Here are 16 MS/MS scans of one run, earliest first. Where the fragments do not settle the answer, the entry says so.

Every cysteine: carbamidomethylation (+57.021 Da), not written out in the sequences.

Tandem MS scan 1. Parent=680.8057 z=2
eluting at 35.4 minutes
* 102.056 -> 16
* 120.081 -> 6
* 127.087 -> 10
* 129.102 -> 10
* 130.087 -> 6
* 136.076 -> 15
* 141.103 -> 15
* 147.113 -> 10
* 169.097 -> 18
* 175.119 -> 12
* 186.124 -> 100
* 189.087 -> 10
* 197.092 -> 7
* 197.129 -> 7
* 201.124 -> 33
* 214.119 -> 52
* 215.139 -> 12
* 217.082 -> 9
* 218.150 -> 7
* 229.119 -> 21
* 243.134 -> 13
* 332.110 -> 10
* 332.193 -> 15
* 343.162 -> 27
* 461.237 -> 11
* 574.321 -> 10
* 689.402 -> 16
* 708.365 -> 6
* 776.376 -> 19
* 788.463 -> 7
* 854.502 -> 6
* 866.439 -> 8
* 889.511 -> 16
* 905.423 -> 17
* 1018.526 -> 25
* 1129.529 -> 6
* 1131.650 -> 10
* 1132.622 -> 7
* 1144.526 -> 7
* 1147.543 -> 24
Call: SEDYSAYQIER 0.80
Fragment matches:
175.119  y1+ +R
708.365  y5+
866.439  y7+ +SA
1144.526  y9+ +DY
217.082  b2+ +SE
332.110  b3+ +D
189.087  a2+
102.056  E immonium
136.076  Y immonium

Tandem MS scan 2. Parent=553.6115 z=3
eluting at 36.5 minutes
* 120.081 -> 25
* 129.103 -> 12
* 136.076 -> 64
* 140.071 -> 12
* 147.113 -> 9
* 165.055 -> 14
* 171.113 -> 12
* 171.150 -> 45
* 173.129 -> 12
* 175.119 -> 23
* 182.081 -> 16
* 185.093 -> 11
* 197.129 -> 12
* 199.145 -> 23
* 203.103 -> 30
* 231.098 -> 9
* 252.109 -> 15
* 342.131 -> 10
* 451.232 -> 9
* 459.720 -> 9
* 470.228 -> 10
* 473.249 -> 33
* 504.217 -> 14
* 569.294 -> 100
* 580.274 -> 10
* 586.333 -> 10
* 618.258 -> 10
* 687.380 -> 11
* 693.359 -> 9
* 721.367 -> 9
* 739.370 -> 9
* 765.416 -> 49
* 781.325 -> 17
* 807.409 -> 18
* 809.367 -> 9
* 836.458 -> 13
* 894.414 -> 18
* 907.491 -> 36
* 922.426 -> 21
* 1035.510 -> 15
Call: KPEDVPVLYNHGGAY 0.99
Mods: none | Elemental formula: C76H111N19O23 | Matched intensity: 42% | Residues whose order the peaks leave open: K1-D4, P6-V7, H11-A14
Fragment matches:
182.081  y1+ +Y
504.217  y5+
618.258  y6+ +N
781.325  y7+ +Y
894.414  y8+ +L
470.228  b4+
569.294  b5+ +V
765.416  b7+ +PV
739.370  b14++
252.109  int(HGG)
342.131  int(PED)
136.076  Y immonium

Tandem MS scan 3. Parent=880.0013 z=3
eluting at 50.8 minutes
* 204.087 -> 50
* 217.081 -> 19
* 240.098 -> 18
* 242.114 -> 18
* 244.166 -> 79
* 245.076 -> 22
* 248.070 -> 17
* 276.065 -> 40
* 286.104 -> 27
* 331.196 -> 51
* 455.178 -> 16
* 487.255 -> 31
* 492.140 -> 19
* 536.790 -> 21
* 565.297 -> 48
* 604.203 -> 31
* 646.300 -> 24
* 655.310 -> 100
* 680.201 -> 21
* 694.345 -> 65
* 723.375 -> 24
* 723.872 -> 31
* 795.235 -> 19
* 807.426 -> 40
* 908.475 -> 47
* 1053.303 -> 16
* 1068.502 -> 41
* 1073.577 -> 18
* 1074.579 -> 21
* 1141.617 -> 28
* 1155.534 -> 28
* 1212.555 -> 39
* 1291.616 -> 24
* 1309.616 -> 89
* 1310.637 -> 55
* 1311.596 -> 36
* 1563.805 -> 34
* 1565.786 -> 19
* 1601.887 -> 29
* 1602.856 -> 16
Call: DCTDGMDEEDCPGSCTIESFSPK selected as M+1 0.99
Mods: only the fixed ones | Elemental formula: C103H157N27O46S4 | Matched intensity: 61% | Residues whose order the peaks leave open: D1-C2, T3-D4, G5-M6, D10-C11, S19-F20, P22-K23
Fragment matches:
244.166  y2+ +PK
331.196  y3+ +S
565.297  y5+ +SF
694.345  y6+ +E
807.426  y7+ +I
908.475  y8+ +T
1068.502  y9+ +C
1155.534  y10+ +S
1212.555  y11+ +G
1309.616  y12+ +P
655.310  y12++
276.065  b2+ +DC
492.140  b4+ +TD
680.201  b6+ +GM
795.235  b7+ +D
1053.303  b9+ +EE
646.300  y12-H2O++
248.070  a2+
217.081  int(TD)
242.114  int(PGS)
245.076  int(DE)

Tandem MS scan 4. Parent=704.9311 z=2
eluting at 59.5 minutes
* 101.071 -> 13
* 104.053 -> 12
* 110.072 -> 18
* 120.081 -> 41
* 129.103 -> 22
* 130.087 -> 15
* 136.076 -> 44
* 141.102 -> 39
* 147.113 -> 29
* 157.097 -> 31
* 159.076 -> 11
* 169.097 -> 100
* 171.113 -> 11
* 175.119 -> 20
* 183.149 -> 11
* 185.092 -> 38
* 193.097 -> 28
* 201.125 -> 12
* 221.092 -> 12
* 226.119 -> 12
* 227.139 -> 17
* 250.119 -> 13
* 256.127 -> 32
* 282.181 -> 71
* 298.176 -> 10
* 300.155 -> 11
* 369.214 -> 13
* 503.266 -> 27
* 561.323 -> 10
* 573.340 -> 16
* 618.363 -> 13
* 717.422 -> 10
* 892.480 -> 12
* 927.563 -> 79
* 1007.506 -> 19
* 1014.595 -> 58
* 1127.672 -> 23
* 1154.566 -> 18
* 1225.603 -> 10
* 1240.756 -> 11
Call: PALLSPIVSGSVLR 0.99
Mods: none | Elemental formula: C64H113N17O18 | Matched intensity: 52% | Residues whose order the peaks leave open: P1-A2, P6-I7, S9-L13
Fragment matches:
175.119  y1+ +R
618.363  y6+
717.422  y7+ +V
927.563  y9+ +PI
1014.595  y10+ +S
1127.672  y11+ +L
1240.756  y12+ +L
169.097  b2+ +PA
282.181  b3+ +L
141.102  a2+
157.097  int(SP-CO)
185.092  int(SP)
201.125  int(LS)
298.176  int(LSP)

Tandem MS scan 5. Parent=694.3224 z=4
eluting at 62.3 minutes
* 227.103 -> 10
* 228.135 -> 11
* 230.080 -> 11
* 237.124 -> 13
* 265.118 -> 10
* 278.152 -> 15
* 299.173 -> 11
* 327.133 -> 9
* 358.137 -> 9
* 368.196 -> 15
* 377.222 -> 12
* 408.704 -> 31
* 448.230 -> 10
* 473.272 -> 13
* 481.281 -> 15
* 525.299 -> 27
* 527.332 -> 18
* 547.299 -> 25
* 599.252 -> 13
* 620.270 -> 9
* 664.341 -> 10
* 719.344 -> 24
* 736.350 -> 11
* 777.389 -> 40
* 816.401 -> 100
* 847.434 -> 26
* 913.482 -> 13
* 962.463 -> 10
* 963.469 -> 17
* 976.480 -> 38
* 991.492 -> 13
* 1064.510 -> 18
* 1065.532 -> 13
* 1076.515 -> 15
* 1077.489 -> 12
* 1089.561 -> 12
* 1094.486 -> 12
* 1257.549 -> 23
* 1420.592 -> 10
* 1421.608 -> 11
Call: LNDPEHSAETYYYTIENDQLVMK selected as M+1 0.90
Mods: none | Elemental formula: C122H181N29O43S | Matched intensity: 28% | Residues whose order the peaks leave open: L1-N2, D3-T10, Y13-T14, N17-L20, M22-K23
Fragment matches:
278.152  y2+ +MK
377.222  y3+ +V
847.434  y7+
976.480  y8+ +E
1089.561  y9+ +I
228.135  b2+ +LN
1094.486  b10+
1257.549  b11+ +Y
1420.592  b12+ +Y
473.272  y4-NH3+
620.270  b11-H2O++
327.133  int(NDP)
358.137  int(NDQ)

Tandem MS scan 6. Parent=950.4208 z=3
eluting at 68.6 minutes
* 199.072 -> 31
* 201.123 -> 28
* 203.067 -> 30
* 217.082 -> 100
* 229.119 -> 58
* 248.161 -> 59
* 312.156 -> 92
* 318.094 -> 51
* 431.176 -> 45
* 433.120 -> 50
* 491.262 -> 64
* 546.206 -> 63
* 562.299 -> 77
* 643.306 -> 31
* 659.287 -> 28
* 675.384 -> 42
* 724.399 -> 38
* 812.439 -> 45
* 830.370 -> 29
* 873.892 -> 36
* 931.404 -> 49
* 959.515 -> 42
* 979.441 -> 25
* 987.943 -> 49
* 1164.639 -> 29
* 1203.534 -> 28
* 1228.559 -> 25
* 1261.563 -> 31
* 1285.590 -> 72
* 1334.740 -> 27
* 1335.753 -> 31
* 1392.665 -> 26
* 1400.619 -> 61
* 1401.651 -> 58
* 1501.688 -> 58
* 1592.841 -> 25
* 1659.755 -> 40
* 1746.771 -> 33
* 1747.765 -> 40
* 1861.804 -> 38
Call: DTLDSDDLLDSGTTDGN[Ammonia-loss]GDFHLAGWTK 0.70
Fragment matches:
248.161  y2+ +TK
491.262  y4+ +GW
562.299  y5+ +A
675.384  y6+ +L
812.439  y7+ +H
959.515  y8+ +F
1228.559  y11+ +N[Ammonia-loss]GD
1285.590  y12+ +G
643.306  y12++
1400.619  y13+ +D
1501.688  y14+ +T
1659.755  y16+ +GT
830.370  y16++
1746.771  y17+ +S
873.892  y17++
1861.804  y18+ +D
931.404  y18++
987.943  y19++ +L
217.082  b2+ +DT
979.441  y19-NH3++
199.072  b2-H2O+
312.156  b3-H2O+
201.123  int(LD-CO)
203.067  int(DS)
229.119  int(LD)
318.094  int(DSD)
431.176  int(LDSD)
433.120  int(DSDD)
1747.765  y17+ iso1

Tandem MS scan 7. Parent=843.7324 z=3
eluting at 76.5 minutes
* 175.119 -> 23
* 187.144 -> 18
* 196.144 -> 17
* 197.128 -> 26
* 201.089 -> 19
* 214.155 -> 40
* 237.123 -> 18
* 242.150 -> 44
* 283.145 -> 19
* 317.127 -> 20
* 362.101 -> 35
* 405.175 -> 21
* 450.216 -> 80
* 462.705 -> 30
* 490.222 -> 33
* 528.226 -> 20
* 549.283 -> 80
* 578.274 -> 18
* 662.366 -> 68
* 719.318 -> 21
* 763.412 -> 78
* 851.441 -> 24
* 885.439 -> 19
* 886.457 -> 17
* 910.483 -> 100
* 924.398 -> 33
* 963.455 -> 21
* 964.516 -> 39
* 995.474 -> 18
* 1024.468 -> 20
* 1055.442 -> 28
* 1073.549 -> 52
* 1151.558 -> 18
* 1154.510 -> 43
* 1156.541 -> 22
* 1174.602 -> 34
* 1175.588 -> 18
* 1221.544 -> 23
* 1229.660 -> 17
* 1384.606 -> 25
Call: MGQIQDHNMVAETYFTLVGMSR selected as M+1 0.99
Mods: none | Elemental formula: C108H170N30O34S3 | Matched intensity: 63% | Residues whose order the peaks leave open: M1-Q3, I4-N8, A11-E12, G19-S21
Fragment matches:
175.119  y1+ +R
450.216  y4+ +GMS
549.283  y5+ +V
662.366  y6+ +L
763.412  y7+ +T
910.483  y8+ +F
1073.549  y9+ +Y
1174.602  y10+ +T
317.127  b3+ +MGQ
924.398  b8+
462.705  b8++
1055.442  b9+ +M
528.226  b9++
1154.510  b10+ +V
719.318  b13-H2O++
201.089  int(AE)
214.155  int(QI-CO)
242.150  int(QI)

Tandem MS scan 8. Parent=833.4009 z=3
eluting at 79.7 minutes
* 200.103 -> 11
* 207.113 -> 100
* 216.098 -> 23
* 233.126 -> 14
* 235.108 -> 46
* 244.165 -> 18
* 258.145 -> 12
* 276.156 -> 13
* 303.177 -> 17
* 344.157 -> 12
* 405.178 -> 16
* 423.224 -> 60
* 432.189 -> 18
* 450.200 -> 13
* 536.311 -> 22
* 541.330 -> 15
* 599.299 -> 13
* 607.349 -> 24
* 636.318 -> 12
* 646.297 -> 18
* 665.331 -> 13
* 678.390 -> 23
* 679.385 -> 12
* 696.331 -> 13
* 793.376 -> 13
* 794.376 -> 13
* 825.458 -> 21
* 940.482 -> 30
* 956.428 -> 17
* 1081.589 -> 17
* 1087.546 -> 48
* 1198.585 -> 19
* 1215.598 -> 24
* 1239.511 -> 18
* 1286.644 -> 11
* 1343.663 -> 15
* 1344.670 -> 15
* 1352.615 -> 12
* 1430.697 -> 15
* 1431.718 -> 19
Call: LADSANSDHSLLAMLYFPMDQR selected as M+3 0.60
Fragment matches:
303.177  y2+ +QR
646.297  y5+ +PMD
793.376  y6+ +F
956.428  y7+ +Y
794.376  y6+ iso1

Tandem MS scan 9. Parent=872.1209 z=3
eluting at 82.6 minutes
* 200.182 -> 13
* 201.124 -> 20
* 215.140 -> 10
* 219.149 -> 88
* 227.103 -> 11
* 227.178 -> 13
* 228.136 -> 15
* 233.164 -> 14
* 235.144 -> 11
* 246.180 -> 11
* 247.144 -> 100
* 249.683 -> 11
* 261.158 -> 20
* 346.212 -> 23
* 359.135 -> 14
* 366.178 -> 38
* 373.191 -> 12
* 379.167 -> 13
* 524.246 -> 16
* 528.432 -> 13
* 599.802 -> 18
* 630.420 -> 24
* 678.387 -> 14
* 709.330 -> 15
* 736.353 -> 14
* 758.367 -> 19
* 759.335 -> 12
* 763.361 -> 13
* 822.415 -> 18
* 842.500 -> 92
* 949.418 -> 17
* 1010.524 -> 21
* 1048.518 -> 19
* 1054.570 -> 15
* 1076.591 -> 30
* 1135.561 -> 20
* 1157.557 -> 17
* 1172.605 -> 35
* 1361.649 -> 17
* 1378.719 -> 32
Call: VFVYFTDHGAVGMISFPDGILTVK selected as M+1 0.90
Mods: none | Elemental formula: C124H185N27O33S | Matched intensity: 41% | Residues whose order the peaks leave open: V1-F2, Y4-I14, S15-F16, P17-D18, G19-T22, V23-K24
Fragment matches:
246.180  y2+ +VK
630.420  y6+
842.500  y8+ +PD
1076.591  y10+ +SF
247.144  b2+ +VF
346.212  b3+ +V
219.149  a2+
228.136  int(GAV)

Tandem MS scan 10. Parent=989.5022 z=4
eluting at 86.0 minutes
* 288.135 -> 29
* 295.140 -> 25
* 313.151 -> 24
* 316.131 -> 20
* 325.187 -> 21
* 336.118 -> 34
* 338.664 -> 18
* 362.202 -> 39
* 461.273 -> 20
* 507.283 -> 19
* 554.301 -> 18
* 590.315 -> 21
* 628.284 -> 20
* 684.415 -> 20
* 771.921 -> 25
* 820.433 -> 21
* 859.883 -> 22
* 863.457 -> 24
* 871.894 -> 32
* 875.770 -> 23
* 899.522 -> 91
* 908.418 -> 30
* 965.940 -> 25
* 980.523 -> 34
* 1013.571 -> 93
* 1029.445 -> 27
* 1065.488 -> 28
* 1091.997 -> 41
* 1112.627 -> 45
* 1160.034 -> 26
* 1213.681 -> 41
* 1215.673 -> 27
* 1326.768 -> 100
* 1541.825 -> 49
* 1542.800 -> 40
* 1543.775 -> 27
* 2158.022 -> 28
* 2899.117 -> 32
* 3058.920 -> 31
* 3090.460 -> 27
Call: EWPSQPHEQTFTGEGFAQAVEGTIITVNPIVEVSQK selected as M+1 0.90
Mods: none | Elemental formula: C177H269N45O58 | Matched intensity: 48% | Residues whose order the peaks leave open: E1-W2, P3-Q5, P6-Q18, A19-I24, P29-V31, S34-K36
Fragment matches:
362.202  y3+ +SQK
461.273  y4+ +V
590.315  y5+ +E
899.522  y8+ +PIV
1013.571  y9+ +N
507.283  y9++
1112.627  y10+ +V
1213.681  y11+ +T
1326.768  y12+ +I
316.131  b2+ +EW
628.284  b5+ +PSQ
1029.445  b18++
288.135  a2+
295.140  int(PSQ-H2O)
313.151  int(PSQ)
325.187  int(NPI)

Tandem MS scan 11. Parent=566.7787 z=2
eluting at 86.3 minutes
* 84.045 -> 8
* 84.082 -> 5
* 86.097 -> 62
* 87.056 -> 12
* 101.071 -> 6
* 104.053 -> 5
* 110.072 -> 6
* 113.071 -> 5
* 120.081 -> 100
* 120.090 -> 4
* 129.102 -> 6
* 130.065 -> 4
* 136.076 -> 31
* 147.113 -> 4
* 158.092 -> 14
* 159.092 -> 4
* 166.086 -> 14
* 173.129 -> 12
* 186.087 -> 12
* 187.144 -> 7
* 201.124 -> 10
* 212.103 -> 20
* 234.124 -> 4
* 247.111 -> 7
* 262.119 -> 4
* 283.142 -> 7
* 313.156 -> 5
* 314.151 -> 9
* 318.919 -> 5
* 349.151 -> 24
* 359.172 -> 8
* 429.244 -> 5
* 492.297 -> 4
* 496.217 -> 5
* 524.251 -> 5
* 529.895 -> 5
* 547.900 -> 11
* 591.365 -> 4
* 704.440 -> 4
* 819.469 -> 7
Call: NAYFLPNFF 0.99
Mods: none | Elemental formula: C58H73N11O13 | Matched intensity: 67% | Residues whose order the peaks leave open: N1-A2, P6-N7
Fragment matches:
166.086  y1+ +F
313.156  y2+ +F
524.251  y4+ +PN
186.087  b2+ +NA
349.151  b3+ +Y
496.217  b4+ +F
87.056  a1+
158.092  a2+
212.103  int(PN)
234.124  int(NF-CO)
262.119  int(NF)
359.172  int(PNF)
86.097  L/I immonium
120.081  F immonium
136.076  Y immonium

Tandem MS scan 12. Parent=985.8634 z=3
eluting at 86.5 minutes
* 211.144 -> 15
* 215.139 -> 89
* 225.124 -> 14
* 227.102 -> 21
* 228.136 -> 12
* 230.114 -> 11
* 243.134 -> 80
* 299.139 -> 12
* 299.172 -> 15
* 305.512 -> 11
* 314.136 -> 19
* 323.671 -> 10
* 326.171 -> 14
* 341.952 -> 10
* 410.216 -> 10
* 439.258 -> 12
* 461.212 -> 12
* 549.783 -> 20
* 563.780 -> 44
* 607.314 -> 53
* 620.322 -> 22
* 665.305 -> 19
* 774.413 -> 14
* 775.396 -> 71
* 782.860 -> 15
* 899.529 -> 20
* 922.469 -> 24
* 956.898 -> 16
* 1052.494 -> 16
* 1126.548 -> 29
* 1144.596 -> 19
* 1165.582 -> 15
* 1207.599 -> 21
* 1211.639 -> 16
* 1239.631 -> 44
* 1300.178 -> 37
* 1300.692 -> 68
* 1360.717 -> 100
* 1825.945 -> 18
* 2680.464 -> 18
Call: EILPESSFLLTNHIPVLEFPAPTFDK selected as M+1 0.90
Mods: none | Elemental formula: C140H212N30O40 | Matched intensity: 51% | Residues whose order the peaks leave open: E1-I2, P4-L10, T11-I14, P15-E18, P20-A21, P22-K26
Fragment matches:
607.314  y5+
775.396  y7+ +PA
922.469  y8+ +F
1360.717  y12+
1825.945  y16+
1300.178  y23++
243.134  b2+ +EI
225.124  b2-H2O+
215.139  a2+
211.144  int(LP)
227.102  int(PE)
314.136  int(PES)
439.258  int(PVLE)

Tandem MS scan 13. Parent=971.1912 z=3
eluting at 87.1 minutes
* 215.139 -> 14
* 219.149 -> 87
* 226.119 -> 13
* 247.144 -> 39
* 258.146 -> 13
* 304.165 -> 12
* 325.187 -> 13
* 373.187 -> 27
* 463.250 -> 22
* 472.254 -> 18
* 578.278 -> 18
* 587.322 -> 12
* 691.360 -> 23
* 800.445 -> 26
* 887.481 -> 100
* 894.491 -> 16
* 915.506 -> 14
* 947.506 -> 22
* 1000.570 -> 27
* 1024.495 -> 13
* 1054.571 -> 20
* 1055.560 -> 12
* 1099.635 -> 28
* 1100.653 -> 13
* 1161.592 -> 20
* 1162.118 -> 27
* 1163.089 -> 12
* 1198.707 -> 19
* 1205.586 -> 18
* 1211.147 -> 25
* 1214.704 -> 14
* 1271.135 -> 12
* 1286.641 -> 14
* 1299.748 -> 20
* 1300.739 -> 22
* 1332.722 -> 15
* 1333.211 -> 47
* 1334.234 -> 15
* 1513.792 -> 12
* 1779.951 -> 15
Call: FVGSVVDTLVDAGHDVTVVLPVIDSTQK selected as M+1 0.90
Mods: none | Elemental formula: C130H212N32O43 | Matched intensity: 58% | Residues whose order the peaks leave open: F1-V2, S4-V5, V6-V10, D11-V16, P21-V22, S25-K28
Fragment matches:
463.250  y4+
578.278  y5+ +D
691.360  y6+ +I
887.481  y8+ +PV
1000.570  y9+ +L
1099.635  y10+ +V
1198.707  y11+ +V
1299.748  y12+ +T
947.506  y18++
1211.147  y23++
1332.722  y26++ +GSV
247.144  b2+ +FV
304.165  b3+ +G
258.146  y2-NH3+
373.187  b4-H2O+
472.254  b5-H2O+
219.149  a2+
215.139  int(TL)

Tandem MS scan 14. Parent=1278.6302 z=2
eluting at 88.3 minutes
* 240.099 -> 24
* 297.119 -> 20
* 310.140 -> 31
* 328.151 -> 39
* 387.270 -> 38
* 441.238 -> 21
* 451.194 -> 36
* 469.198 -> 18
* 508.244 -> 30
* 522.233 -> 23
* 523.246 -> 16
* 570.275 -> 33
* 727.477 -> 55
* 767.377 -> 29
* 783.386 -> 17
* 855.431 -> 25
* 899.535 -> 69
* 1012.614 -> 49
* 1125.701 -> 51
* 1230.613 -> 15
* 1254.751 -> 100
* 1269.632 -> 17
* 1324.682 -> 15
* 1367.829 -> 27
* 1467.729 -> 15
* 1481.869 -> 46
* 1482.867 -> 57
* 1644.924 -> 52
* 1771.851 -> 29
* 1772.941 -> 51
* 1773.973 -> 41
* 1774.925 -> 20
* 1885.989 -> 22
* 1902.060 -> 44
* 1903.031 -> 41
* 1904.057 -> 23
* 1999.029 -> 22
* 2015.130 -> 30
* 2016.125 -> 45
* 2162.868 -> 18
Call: QQGATANLAEDNLNFLSFLTMEK selected as M+1 0.60
Fragment matches:
508.244  y4+
1771.851  y15+
855.431  b9+
1324.682  y11-H2O+
240.099  b2-NH3+
297.119  b3-NH3+
469.198  b5-NH3+
767.377  b8-NH3+
1269.632  prec-NH3++

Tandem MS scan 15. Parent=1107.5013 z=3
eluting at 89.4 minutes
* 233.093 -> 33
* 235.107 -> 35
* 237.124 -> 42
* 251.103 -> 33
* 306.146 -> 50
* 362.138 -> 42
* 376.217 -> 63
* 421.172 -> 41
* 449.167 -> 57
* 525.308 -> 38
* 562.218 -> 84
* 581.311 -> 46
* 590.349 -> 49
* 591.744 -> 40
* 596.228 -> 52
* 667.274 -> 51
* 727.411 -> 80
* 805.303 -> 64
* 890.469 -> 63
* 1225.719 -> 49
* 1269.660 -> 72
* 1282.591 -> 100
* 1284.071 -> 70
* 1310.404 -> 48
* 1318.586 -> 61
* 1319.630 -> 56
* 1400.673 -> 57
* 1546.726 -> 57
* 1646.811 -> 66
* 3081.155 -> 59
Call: DTYSFAAPDFSDQDLTFETFMYHTIATGK selected as M+1 0.60
Fragment matches:
376.217  y4+
590.349  y6+ +TI
727.411  y7+ +H
890.469  y8+ +Y
1646.811  y14+
1282.591  y22++
362.138  b3-H2O+
449.167  b4-H2O+
596.228  b5-H2O+
667.274  b6-H2O+
306.146  int(SFA)
562.218  int(PDFSD)

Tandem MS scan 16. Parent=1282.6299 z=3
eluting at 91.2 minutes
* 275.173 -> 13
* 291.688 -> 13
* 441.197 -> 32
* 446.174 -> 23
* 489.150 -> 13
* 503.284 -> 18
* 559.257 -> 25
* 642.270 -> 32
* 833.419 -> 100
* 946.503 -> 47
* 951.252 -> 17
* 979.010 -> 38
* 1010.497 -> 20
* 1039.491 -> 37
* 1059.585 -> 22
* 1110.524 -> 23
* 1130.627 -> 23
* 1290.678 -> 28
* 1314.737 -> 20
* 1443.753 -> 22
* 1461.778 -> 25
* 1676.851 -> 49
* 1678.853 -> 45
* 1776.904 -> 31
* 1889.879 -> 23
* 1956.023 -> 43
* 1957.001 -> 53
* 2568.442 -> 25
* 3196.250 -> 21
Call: TSEPIDDPAIAYSSSGGGALPATDQ[Deamidated]ELAALLGCLDIQK 0.85
Mods: deamidation on Q25 | Elemental formula: C165H265N41O62S | Matched intensity: 54% | Residues whose order the peaks leave open: T1-I10, Y12-L20, P21-E26, L27-A28, G32-L34, D35-I36, Q37-K38
Fragment matches:
275.173  y2+ +QK
503.284  y4+ +DI
833.419  y7+ +GCL
946.503  y8+ +L
1059.585  y9+ +L
1130.627  y10+ +A
1314.737  y12+ +LA
1957.001  y18+
979.010  y18++
1039.491  b10+
1110.524  b11+ +A
1889.879  b20+
441.197  int(PIDD)
446.174  int(GCLD)

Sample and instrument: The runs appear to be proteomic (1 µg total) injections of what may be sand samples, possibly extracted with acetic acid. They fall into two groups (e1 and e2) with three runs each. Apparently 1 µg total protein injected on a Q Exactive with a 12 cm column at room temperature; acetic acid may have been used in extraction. Proteins were subjected to digestion with trypsin. The fragments were produced by HCD.